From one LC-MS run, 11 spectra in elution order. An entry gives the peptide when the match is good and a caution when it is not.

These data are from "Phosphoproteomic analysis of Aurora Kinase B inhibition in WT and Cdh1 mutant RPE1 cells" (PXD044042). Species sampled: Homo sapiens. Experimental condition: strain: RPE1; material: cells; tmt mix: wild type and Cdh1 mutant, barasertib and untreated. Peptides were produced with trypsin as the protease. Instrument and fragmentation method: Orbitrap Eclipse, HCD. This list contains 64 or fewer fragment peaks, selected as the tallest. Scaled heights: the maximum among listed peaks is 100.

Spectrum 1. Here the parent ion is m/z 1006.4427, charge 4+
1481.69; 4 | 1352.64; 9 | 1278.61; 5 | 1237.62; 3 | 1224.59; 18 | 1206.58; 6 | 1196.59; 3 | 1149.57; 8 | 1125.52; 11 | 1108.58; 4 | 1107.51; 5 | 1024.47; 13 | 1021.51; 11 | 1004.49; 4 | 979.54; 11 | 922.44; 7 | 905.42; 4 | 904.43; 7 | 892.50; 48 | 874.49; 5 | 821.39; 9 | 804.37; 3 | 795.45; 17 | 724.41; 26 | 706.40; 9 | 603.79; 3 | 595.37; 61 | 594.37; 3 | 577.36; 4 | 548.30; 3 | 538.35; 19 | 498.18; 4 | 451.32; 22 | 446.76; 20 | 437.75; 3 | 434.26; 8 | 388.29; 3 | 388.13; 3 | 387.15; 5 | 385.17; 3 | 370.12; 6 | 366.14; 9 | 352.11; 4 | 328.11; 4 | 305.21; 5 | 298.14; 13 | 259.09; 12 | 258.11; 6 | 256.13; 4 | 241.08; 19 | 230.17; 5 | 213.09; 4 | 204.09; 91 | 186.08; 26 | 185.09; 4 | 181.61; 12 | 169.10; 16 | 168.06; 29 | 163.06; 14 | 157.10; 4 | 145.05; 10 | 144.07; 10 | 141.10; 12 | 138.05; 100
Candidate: unassigned
Measured neutral mass: 4021.742 Da

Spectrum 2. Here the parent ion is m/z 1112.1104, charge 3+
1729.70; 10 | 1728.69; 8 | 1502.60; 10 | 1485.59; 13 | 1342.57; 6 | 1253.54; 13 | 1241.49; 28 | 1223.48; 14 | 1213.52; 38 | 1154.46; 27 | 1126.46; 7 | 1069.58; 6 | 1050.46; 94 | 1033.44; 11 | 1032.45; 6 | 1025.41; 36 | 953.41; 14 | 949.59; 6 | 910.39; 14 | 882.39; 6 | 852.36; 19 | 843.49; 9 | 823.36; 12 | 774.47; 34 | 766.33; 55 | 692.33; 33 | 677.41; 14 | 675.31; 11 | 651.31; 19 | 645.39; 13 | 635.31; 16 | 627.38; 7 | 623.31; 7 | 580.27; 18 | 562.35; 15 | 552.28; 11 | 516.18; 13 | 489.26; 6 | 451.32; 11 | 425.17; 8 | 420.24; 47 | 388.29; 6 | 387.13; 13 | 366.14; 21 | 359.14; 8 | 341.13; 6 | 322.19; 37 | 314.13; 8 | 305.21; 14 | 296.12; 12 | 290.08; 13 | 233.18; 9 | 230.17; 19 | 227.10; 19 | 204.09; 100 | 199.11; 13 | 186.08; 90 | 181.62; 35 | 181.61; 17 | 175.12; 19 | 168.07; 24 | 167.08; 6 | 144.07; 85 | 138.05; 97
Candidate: none found
Measured neutral mass: 3333.309 Da

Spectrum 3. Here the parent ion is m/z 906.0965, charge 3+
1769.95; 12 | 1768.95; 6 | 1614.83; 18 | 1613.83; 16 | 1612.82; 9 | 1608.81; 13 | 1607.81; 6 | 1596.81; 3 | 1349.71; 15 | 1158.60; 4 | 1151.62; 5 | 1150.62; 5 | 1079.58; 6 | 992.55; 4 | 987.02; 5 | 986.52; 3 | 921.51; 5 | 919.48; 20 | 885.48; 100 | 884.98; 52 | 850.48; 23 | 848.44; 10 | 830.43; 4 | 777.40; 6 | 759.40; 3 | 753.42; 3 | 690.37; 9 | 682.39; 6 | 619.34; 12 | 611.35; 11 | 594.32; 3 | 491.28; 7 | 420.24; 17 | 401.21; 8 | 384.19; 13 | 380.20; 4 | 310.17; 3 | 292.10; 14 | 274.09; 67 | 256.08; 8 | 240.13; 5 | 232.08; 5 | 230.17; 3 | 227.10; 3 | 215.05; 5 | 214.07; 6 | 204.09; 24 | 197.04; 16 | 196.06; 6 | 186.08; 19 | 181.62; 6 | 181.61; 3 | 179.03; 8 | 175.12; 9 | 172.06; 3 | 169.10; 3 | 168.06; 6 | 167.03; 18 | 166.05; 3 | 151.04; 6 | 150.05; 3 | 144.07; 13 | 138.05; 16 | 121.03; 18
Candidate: [TMTpro]-DAQAS[Glycan:O-HexNAc1Hex1NeuAc2]AAPAAPLPER, probability 90%
Molecular formula: C106[13C]7H183N23[15N]2O51
Measured neutral mass: 2715.268 Da
Residues whose order the peaks leave open: P11-L12, P13-E14
Assigned peaks: HexNAc fragment oxonium 138.05, HexNAc fragment oxonium 144.07, HexNAc-2H2O oxonium 168.06, int AP 169.10, y(1) 175.12, HexNAc-H2O oxonium 186.08, HexNAc oxonium 204.09, int PE 227.10, int AAP 240.13, NeuAc-H2O oxonium 274.09, NeuAc oxonium 292.10, y(3)-NH3 384.19, y(3) 401.21, b(1) 420.24, b(2) 491.28, y(5)-NH3 594.32, y(5) 611.35, b(3) 619.34, y(6) 682.39, b(4) 690.37, y(7) 753.42, b(5)-H2O 759.40, b(5) 777.40, b(6)-H2O 830.43, b(6) 848.44, y(8) 850.48, Y0 2+ 884.98, Y0 2+ iso1 885.48, b(7) 919.48, y(9) 921.51, Y1 2+ 986.52, Y1 2+ iso1 987.02, y(10) 992.55, y(11) 1079.58, y(12) 1150.62, y(12) iso1 1151.62, b(10) 1158.60, y(14) 1349.71, Y0 1768.95, Y0 iso1 1769.95

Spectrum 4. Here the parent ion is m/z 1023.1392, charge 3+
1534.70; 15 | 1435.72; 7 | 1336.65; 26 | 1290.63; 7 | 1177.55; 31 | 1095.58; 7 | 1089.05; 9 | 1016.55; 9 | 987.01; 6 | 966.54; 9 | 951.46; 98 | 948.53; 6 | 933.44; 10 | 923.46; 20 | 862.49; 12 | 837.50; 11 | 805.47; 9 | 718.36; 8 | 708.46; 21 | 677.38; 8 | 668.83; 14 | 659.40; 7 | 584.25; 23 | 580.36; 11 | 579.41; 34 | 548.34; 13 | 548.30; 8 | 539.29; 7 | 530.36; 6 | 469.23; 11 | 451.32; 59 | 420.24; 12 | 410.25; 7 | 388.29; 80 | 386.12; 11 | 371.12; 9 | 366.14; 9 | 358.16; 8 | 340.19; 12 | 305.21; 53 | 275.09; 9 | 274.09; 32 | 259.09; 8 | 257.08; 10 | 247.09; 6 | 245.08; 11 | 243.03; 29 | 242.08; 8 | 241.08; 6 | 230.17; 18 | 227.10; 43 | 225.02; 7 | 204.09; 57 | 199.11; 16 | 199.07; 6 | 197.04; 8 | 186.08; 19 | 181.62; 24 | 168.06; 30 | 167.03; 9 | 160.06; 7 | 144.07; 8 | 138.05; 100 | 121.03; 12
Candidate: unassigned
Measured neutral mass: 3066.396 Da

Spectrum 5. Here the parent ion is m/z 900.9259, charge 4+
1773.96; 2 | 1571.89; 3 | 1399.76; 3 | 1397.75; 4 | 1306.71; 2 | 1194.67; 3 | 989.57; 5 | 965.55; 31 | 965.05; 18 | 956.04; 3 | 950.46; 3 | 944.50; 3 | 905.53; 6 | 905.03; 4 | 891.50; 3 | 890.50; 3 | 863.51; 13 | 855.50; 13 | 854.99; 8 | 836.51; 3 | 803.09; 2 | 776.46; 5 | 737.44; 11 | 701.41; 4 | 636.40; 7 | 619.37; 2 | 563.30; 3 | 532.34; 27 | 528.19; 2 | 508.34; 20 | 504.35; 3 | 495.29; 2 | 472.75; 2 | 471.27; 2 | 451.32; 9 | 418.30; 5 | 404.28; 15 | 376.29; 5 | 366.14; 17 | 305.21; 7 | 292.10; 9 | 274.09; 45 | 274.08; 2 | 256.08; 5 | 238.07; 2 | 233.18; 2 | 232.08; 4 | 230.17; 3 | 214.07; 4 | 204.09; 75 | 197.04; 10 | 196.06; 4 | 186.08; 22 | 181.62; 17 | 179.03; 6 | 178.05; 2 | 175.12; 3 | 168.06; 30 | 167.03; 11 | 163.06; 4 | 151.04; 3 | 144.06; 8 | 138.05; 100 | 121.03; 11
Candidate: [TMTpro]-VQPFN[Glycan:HexNAc3Hex6NeuAc1]VTQGK[TMTpro] picked at isotope +2, probability 90%
Molecular formula: C137[13C]14H246N20[15N]4O74
Measured neutral mass: 3599.674 Da (M+2 peak)
Residues whose order the peaks leave open: P3-F4
Assigned peaks: HexNAc fragment oxonium 138.05, HexNAc fragment oxonium 144.06, HexNAc-2H2O oxonium 168.06, HexNAc-H2O oxonium 186.08, HexNAc oxonium 204.09, NeuAc-H2O oxonium 274.09, NeuAc oxonium 292.10, cleaved tag 305.21, HexHexNAc oxonium 366.14, a(1) 376.29, b(1) 404.28, y(1) 451.32, a(2) 504.35, y(2) 508.34, Hex2HexNAc oxonium 528.19, b(2) 532.34, y(3)-NH3 619.37, y(3) 636.40, y(4) 737.44, b(4) 776.46, y(5) 836.51, Y0 2+ 863.51, b(5) 890.50, b(5) iso1 891.50, Y1 2+ 965.05, Y1 2+ iso1 965.55, b(6) 989.57, y(8) 1194.67

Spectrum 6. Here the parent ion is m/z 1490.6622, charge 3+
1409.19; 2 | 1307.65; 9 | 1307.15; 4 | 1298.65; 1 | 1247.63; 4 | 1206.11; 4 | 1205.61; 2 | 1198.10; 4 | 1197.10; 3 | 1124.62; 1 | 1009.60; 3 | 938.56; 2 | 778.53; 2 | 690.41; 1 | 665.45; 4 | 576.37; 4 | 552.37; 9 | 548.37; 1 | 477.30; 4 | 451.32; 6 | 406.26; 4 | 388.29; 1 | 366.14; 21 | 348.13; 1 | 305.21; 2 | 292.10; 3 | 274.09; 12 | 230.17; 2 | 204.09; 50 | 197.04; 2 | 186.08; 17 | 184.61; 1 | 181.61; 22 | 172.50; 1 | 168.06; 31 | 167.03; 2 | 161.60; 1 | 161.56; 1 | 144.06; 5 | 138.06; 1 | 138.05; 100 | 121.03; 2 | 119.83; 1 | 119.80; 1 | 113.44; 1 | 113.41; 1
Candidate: [TMTpro]-TAVNC[Carbamidomethyl]SSDFDAC[Carbamidomethyl]LITK[TMTpro] carrying about 2060 Da of N-glycan of unsettled composition, probability 90%
Measured neutral mass: 4468.965 Da
Assigned peaks: HexNAc fragment oxonium 138.05, HexNAc fragment oxonium 144.06, HexNAc-2H2O oxonium 168.06, HexNAc-H2O oxonium 186.08, HexNAc oxonium 204.09, NeuAc-H2O oxonium 274.09, NeuAc oxonium 292.10, cleaved tag 305.21, HexHexNAc oxonium 366.14, b(1) 406.26, y(1) 451.32, b(2) 477.30, a(3) 548.37, y(2) 552.37, b(3) 576.37, y(3) 665.45, b(4) 690.41, y(4) 778.53, y(5) 938.56, y(6) 1009.60, y(7) 1124.62, Y0 2+ 1205.61, Y0 2+ iso1 1206.11, Y1 2+ 1307.15, Y1 2+ iso1 1307.65

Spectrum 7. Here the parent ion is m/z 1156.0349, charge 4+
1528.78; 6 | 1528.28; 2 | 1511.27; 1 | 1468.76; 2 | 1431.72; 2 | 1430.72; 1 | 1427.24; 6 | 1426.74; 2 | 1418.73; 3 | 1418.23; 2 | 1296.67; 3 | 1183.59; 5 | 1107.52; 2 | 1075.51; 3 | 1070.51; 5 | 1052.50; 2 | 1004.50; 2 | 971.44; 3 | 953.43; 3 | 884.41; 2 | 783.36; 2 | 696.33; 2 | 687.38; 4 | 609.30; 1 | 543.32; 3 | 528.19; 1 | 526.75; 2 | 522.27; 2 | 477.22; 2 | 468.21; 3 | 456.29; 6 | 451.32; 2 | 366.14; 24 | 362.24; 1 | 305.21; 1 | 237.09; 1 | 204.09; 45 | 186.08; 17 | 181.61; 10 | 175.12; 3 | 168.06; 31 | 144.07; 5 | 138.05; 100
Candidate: [TMTpro]-GC[Carbamidomethyl]SSSTSVLLTLDNNVVNGSSPAIR plus an N-glycan near 1769 Da; its composition is open, probability 90%
Measured neutral mass: 4620.110 Da
Assigned peaks: HexNAc fragment oxonium 138.05, HexNAc fragment oxonium 144.07, HexNAc-2H2O oxonium 168.06, y(1) 175.12, HexNAc-H2O oxonium 186.08, HexNAc oxonium 204.09, cleaved tag 305.21, b(1) 362.24, HexHexNAc oxonium 366.14, y(4) 456.29, b(2) 522.27, Hex2HexNAc oxonium 528.19, y(5) 543.32, b(3) 609.30, y(7) 687.38, b(4) 696.33, b(5) 783.36, b(6) 884.41, b(7)-H2O 953.43, b(7) 971.44, b(8)-H2O 1052.50, b(8) 1070.51, b(9) 1183.59, b(10) 1296.67, Y0 2+ 1426.74, Y0 2+ iso1 1427.24, Y1 2+ 1528.28, Y1 2+ iso1 1528.78

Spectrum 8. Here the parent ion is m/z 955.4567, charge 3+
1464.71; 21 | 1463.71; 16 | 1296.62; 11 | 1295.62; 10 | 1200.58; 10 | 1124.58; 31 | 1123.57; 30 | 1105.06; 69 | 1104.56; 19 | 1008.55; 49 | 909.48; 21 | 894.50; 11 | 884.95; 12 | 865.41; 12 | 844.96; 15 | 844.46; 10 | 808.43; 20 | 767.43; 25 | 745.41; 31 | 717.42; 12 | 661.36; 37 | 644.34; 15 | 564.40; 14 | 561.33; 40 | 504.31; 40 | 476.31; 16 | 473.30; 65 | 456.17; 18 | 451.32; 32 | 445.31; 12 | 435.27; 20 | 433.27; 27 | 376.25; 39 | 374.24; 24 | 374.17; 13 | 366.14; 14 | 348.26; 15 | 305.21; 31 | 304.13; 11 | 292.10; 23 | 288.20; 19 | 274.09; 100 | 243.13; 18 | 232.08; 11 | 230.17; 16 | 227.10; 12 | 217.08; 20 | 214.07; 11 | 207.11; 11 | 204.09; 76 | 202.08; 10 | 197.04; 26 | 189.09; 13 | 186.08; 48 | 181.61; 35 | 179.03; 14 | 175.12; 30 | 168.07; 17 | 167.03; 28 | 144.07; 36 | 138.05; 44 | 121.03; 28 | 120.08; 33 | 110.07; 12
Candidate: [TMTpro]-AGAGPSPAGDDVTFPEFLR, carrying O-linked sugar of composition HexNAc1Hex1NeuAc1 (+656.228 Da) at an undetermined site, probability 90%
Measured neutral mass: 2863.348 Da
Assigned peaks: immonium F 120.08, HexNAc fragment oxonium 138.05, HexNAc fragment oxonium 144.07, HexNAc-2H2O oxonium 168.07, y(1) 175.12, HexNAc-H2O oxonium 186.08, HexNAc oxonium 204.09, int PE 227.10, NeuAc-H2O oxonium 274.09, y(2) 288.20, NeuAc oxonium 292.10, cleaved tag 305.21, a(1) 348.26, HexHexNAc oxonium 366.14, int FPE 374.17, b(1) 376.25, b(2) 433.27, y(3) 435.27, int PAGDD 456.17, a(3) 476.31, b(3) 504.31, b(4) 561.33, y(5)-NH3 644.34, y(5) 661.36, a(6) 717.42, b(6) 745.41, y(6) 808.43, y(7) 909.48, y(8) 1008.55, Y0 2+ 1104.56, y(9) 1123.57, y(9) iso1 1124.58, b(11) 1200.58, y(11) 1295.62, y(11) iso1 1296.62, y(13) 1463.71, y(13) iso1 1464.71

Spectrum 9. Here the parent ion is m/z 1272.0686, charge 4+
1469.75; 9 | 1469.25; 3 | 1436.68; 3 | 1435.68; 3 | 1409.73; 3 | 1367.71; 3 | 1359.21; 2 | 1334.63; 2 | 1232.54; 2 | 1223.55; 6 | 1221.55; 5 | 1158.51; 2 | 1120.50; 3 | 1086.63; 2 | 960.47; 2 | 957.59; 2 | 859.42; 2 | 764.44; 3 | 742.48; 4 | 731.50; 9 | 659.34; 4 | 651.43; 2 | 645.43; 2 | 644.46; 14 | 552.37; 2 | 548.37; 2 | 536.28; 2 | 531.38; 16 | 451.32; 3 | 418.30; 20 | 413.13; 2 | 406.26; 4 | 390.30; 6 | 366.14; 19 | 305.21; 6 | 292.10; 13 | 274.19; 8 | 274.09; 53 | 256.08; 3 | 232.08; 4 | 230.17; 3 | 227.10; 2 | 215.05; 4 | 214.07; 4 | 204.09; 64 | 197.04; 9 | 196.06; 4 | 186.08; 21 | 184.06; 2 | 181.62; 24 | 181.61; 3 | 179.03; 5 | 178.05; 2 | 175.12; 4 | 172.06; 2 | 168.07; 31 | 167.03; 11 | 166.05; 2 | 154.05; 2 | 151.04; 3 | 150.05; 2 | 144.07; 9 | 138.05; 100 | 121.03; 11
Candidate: [TMTpro]-IIISPEENVTLTC[Carbamidomethyl]TAENQLER with an N-glycan of about 2351 Da, composition not settled, probability 90%
Measured neutral mass: 5084.245 Da
Assigned peaks: HexNAc fragment oxonium 138.05, HexNAc fragment oxonium 144.07, HexNAc-2H2O oxonium 168.07, y(1) 175.12, HexNAc-H2O oxonium 186.08, HexNAc oxonium 204.09, int PE 227.10, cleaved tag 305.21, HexHexNAc oxonium 366.14, a(1) 390.30, b(1) 418.30, b(2) 531.38, b(3) 644.46, y(5) 659.34, b(4) 731.50, y(7) 859.42, b(6) 957.59, y(8) 960.47, b(7) 1086.63, y(9) 1120.50, y(10) 1221.55, y(11) 1334.63, Y0 2+ 1367.71, y(12) 1435.68, y(12) iso1 1436.68, Y1 2+ 1469.25, Y1 2+ iso1 1469.75

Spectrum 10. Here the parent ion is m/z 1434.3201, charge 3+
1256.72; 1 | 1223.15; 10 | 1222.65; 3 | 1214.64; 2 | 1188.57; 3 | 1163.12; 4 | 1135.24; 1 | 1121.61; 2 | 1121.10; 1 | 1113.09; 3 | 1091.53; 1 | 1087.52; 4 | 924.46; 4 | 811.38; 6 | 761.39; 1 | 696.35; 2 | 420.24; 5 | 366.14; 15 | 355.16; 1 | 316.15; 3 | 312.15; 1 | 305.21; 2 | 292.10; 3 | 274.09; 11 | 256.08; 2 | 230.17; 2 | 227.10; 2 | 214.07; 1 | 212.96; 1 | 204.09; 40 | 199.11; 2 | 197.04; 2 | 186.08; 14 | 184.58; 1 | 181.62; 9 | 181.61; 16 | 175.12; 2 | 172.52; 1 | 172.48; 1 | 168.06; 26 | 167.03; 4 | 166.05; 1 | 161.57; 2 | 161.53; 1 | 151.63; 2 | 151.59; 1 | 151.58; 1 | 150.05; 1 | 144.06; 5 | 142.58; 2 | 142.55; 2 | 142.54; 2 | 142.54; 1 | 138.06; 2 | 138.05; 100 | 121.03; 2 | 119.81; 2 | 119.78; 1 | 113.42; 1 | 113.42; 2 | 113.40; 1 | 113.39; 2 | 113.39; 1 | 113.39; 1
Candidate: [TMTpro]-DFEDLYTPVNGSIVIVR plus an N-glycan near 2060 Da; its composition is open, probability 90%
Measured neutral mass: 4299.938 Da
Assigned peaks: HexNAc fragment oxonium 138.05, HexNAc fragment oxonium 144.06, HexNAc-2H2O oxonium 168.06, y(1) 175.12, HexNAc-H2O oxonium 186.08, int TP 199.11, HexNAc oxonium 204.09, NeuAc-H2O oxonium 274.09, NeuAc oxonium 292.10, cleaved tag 305.21, HexHexNAc oxonium 366.14, b(1) 420.24, b(3) 696.35, b(4) 811.38, b(5) 924.46, b(6) 1087.52, Y0 2+ 1121.10, Y0 2+ iso1 1121.61, b(7) 1188.57, Y1 2+ 1222.65

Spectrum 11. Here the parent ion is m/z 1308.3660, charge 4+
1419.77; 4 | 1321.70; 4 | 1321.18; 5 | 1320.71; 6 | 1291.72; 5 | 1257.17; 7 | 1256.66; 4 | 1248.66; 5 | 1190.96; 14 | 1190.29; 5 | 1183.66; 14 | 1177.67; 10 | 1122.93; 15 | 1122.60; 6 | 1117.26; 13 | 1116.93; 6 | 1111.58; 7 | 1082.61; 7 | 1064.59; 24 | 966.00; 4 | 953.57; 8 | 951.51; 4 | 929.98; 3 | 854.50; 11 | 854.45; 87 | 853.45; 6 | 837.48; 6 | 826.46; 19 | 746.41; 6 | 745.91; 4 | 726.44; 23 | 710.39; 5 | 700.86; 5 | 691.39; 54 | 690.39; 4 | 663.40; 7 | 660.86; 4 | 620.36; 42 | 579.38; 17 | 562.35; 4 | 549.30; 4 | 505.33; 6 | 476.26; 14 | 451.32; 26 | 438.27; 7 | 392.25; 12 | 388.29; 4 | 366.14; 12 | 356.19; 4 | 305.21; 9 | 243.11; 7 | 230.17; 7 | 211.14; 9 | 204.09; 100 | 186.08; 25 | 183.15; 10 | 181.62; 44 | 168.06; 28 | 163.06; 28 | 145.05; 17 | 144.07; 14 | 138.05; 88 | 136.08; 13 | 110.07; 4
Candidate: [TMTpro]-SLDAYPILNQAQALEN[Glycan:HexNAc2Hex9]HTEVQFQK[TMTpro], probability 90%
Molecular formula: C208[13C]14H355N37[15N]4O101
Measured neutral mass: 5229.435 Da
Residues whose order the peaks leave open: A11-N16
Assigned peaks: immonium H 110.07, immonium Y 136.08, HexNAc fragment oxonium 138.05, HexNAc fragment oxonium 144.07, HexNAc-2H2O oxonium 168.06, int PI-CO 183.15, HexNAc-H2O oxonium 186.08, HexNAc oxonium 204.09, int PI 211.14, int NQ 243.11, cleaved tag 305.21, int LNQ 356.19, HexHexNAc oxonium 366.14, b(1) 392.25, int PILN 438.27, y(1) 451.32, b(2) 505.33, y(2)-NH3 562.35, y(2) 579.38, b(3) 620.36, y(8) 2+ 660.86, a(4) 663.40, b(4) 691.39, y(3) 726.44, a(5) 826.46, y(4)-NH3 837.48, b(5) 854.45, y(4) 854.50, y(13)-NH3 2+ 929.98, b(6) 951.51, y(5) 953.57, b(7) 1064.59, y(6) 1082.61, Y0 3+ 1122.60, Y0 3+ iso1 1122.93, b(8) 1177.67, y(7) 1183.66, Y1 3+ 1190.29, b(20) 2+ 1256.66, b(20) 2+ iso1 1257.17, b(9) 1291.72, y(8) 1320.71, b(10) 1419.77